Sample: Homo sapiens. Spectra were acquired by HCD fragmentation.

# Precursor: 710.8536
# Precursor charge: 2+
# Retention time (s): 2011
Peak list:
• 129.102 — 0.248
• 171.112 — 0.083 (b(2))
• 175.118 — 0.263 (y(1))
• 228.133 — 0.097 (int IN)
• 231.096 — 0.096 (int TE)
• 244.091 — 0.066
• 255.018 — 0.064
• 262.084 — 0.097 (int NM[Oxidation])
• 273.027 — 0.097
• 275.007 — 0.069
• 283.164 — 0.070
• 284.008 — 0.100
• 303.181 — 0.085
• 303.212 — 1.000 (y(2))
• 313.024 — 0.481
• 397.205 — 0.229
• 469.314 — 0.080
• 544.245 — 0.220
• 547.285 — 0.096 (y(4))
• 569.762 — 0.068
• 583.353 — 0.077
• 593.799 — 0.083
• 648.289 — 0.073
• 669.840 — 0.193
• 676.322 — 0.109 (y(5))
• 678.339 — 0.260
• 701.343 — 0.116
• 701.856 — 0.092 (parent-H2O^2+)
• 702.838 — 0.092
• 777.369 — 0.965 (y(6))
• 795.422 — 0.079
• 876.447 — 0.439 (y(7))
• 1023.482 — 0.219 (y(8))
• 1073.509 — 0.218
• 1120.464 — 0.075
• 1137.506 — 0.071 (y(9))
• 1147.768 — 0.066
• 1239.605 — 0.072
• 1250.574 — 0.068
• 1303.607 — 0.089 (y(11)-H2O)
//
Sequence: VAINM[Oxidation]VTEEDKR, 0.99
Modifications: oxidation on M5
Molecular formula: C58H101N17O22S
Precursor mass error: -7.1 ppm
Intensity explained: 53%
Bonds covered: 9 of 11
Measured neutral mass: 1419.693 Da